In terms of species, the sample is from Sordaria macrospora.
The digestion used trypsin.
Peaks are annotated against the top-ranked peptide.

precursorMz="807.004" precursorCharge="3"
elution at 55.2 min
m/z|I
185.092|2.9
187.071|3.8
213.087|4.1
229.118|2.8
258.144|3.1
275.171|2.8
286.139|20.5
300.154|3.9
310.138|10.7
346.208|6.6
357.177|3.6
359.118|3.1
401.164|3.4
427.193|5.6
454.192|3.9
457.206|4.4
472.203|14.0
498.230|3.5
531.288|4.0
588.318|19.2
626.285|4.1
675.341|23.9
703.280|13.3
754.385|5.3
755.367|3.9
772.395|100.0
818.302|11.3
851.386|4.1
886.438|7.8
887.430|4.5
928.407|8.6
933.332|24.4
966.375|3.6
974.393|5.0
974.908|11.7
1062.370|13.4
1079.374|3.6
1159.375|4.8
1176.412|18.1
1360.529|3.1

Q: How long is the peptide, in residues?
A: It has 23 residues.

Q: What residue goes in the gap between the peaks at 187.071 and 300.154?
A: That is a gap of 113.083, so it matches leucine or isoleucine (L/I) (residue mass 113.084).

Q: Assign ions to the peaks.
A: 772.395 is y8 | 675.341 is y7 | 286.139 is int(DLG) | 472.203 is b5 | 703.280 is int(PPDFMD) | 310.138 is int(DPP) | 928.407 is b9 | 886.438 is y9 | 346.208 is y3 | 427.193 is int(PSGGQ) | 754.385 is y8-18 | 457.206 is int(PPDF) | 213.087 is int(DP) | 531.288 is y5 | 300.154 is b3 | 454.192 is b5-18 | 755.367 is y8-17 | 187.071 is b2 | 357.177 is b4 | 498.230 is int(PSGGQA) | 401.164 is int(DLGD) | 258.144 is y2-17 | 359.118 is int(DEN) | 185.092 is int(PS) | 275.171 is y2 | 229.118 is int(DL)

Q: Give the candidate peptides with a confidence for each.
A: ADLGDPPDFMDDDENPSGGQAQK (99%)

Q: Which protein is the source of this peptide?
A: DUF292-domain-containing protein (SMACR_01828, A0A8S9A2Z4), residues 180 to 202.

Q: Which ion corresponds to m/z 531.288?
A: That's y5 at m/z 531.288, in other words the last 5 residues (GQAQK), charge 1+.